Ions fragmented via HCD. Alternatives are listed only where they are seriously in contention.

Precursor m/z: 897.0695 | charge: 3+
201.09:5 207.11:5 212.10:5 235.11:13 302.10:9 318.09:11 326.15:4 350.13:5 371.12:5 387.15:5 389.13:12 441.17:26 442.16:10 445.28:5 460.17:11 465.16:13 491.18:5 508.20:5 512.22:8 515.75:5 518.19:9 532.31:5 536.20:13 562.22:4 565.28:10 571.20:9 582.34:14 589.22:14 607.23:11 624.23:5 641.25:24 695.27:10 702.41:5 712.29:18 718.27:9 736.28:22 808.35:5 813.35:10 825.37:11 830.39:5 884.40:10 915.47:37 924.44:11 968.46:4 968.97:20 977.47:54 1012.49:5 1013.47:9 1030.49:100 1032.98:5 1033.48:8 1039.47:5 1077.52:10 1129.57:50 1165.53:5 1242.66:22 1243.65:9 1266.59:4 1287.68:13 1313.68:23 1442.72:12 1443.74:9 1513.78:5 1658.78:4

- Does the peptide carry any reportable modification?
  The answer is yes: deamidation on N17.

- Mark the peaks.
  y10 = 1030.49, y19^2 = 977.47, y11 = 1129.57, y9 = 915.47, int(PNND) = 441.17, int(PNNDAE) = 641.25, y13 = 1313.68, b7 = 736.28, y12 = 1242.66, y19-17^2 = 968.97, b6-18 = 589.22, y6 = 582.34, b4 = 465.16, b2 = 235.11, b5 = 536.20, y14 = 1442.72, int(SDDA) = 389.13, b6 = 607.23, int(SDD) = 318.09, y21^2 = 1077.52, y11^2 = 565.28, b7-18 = 718.27, y10-17 = 1013.47, b5-18 = 518.19, int(DDA) = 302.10, y20-17^2 = 1033.48, a2 = 207.11, int(DAAE) = 387.15, a5 = 508.20, int(PN) = 212.10, y10^2 = 515.75, y10-18 = 1012.49, y15 = 1513.78, int(AE) = 201.09, y20-18^2 = 1032.98, y5 = 445.28, b3 = 350.13, int(PNN) = 326.15, y19-18^2 = 968.46

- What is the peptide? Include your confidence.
  * FSDDAAEPNNDAEALVN(deam)GFEHGGLAK: 99%

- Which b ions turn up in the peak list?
  b2, b3, b4, b5, b6 and b7.

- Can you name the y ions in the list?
  y5, y6, y9, y10, y11, y12, y13, y14, y15, y19 and y21.